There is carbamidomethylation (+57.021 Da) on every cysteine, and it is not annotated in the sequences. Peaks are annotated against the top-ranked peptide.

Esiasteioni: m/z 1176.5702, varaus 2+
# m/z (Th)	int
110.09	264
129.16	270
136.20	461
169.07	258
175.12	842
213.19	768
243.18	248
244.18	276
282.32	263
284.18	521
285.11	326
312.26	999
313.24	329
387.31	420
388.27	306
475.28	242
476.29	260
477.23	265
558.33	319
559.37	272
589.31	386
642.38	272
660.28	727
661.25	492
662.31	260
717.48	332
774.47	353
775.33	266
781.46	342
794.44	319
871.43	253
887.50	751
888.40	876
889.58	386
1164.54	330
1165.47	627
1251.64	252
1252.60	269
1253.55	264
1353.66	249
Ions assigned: 175.12 (y1 +R) | 387.31 (y3 +LV) | 794.44 (y6 +EYD) | 1164.54 (y10) | 1251.64 (y11 +S) | 213.19 (b2 +(+26)-EG) | 312.26 (b3 +V) | 475.28 (b4 +Y) | 589.31 (b5 +N) | 660.28 (b6 +A) | 774.47 (b7 +N) | 887.50 (b8 +L) | 642.38 (b6-H2O) | 284.18 (a3) | 136.20 (immonium Y)
Candidate: (+26)-EGVYNANLLTSPASDEYDLVR, probability 90%
Modified residues: an acetaldehyde adduct on the N-terminus
Calculated mass: 2351.1281 Da
Precursor mass error: -1.0 ppm
Bond coverage: 12 of 20
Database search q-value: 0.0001
Neutral mass: 2351.126 Da

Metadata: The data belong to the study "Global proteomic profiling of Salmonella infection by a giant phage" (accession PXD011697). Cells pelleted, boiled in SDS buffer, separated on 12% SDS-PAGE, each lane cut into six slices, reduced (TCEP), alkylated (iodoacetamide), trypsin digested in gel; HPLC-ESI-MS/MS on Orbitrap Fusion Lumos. Sample details: organism: Salmonella enterica serovar Typhimurium; material: cells; medium: M9CA medium with glucose. For digestion, trypsin was used. Spectra were acquired on Orbitrap Fusion Lumos. Fragments were measured at unit resolution, so match them within 0.5 m/z.